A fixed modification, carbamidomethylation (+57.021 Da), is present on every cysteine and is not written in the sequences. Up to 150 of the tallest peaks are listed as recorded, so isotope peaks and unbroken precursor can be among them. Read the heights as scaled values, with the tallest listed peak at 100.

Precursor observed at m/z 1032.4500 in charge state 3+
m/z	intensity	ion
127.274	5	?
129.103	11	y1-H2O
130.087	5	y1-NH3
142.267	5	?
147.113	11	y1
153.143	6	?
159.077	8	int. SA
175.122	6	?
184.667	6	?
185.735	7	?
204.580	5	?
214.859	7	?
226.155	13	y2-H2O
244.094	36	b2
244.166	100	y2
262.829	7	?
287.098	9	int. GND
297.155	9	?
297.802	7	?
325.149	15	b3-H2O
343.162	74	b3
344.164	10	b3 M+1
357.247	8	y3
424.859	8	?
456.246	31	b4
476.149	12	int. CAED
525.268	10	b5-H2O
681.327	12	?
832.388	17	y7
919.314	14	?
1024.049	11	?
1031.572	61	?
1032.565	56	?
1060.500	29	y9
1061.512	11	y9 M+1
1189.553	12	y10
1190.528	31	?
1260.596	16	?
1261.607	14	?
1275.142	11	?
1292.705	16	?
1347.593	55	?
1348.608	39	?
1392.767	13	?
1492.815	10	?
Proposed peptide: ENVISSSPEDSGM(ox)GNDISAEDICAEDIPK
Posterior probability: 90%
Modifications: oxidation on M13 | Chemical formula: C124H199N33O55S2 | Monoisotopic mass: 3094.3231 Da | Precursor mass error: +1.6 ppm | Share of listed intensity explained: 49% | Cleavages seen: 9 of 28 | Precursor neutral mass: 3094.328 Da | Order not fixed by the main ion series: E1-N2, S5-A19, D21-I22, C23-D26

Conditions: Organism: Homo sapiens. Conditions of this sample: strain: HEK293T; material: cells; method: Q Exactive, data-dependent MS/MS. Digested with trypsin. Fragmentation mode: HCD.